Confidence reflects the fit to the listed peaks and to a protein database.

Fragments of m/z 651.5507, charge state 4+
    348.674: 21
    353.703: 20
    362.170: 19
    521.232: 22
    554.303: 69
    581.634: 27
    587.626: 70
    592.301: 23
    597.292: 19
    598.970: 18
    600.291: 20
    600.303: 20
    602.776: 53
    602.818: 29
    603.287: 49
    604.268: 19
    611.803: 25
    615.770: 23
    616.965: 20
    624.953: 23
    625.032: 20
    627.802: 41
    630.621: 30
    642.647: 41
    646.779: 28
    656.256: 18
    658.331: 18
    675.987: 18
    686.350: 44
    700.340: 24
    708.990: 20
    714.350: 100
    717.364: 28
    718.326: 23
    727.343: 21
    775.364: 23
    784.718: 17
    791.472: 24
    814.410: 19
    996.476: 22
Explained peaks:
554.303	y5
717.364	y6 +Y
814.410	y7 +P
630.621	y17³⁺
714.350	b8
700.340	y6-NH3
348.674	b8-H2O²⁺
718.326	b15-NH3²⁺
Interpretation: RPSGTGTGPEDGRPSLGS(ph)PYGQPPR
Conf.: toss-up
Alternatives: RPSGTGTGPEDGRPS(ph)LGSPYGQPPR [long shot]
Observed mass: 2602.174 Da

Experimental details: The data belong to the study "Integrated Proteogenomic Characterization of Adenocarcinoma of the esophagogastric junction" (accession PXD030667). Sample organism: Homo sapiens. Enzyme used for proteolysis: trypsin. Data were collected on autoflex.